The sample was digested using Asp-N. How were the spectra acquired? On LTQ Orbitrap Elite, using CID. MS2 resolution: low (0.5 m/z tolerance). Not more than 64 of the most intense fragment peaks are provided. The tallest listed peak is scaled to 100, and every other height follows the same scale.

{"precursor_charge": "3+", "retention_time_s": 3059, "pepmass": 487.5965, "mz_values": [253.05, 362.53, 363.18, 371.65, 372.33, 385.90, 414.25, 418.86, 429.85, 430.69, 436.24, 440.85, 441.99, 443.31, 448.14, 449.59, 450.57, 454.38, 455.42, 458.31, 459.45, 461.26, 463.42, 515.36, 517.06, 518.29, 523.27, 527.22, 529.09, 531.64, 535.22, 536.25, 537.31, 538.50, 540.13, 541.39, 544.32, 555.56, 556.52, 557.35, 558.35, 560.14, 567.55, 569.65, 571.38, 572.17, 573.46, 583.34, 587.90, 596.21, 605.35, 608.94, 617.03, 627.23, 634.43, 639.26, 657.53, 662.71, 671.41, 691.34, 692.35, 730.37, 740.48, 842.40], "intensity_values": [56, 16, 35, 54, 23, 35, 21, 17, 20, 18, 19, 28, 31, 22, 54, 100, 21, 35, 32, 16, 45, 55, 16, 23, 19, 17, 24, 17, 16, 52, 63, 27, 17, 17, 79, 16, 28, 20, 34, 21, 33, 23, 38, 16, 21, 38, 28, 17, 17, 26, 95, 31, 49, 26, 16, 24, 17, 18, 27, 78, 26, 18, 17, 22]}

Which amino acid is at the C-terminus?
Threonine, written T.

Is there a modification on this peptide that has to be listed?
No, none.

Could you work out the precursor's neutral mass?
First m/z − 1.00728, then × 3: 1459.768 Da.

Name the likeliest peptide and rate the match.
1. DHYKILGVSKEAT	high

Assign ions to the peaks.
605.35 y11++ | 691.34 y7 | 535.22 y5 | 253.05 b2 | 448.14 y4 | 459.45 y9++ | 385.90 b6++ | 671.41 b12++ | 536.25 y5 isotope | 692.35 y7 isotope | 523.27 y10++ | 639.26 b5-H2O | 414.25 b7++ | 571.38 b10++ | 527.22 b4-NH3

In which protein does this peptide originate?
DnaJ homolog subfamily C member 7 homolog (SPBC543.02c, Q9HGM9), residues 349 to 361.

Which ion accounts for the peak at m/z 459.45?
mz=459.45; ion=y9++; description=the last 9 residues (ILGVSKEAT), charge 2+

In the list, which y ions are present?
y4, y5, y7, y9, y10 and y11.

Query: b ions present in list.
b2, b6, b7, b10 and b12.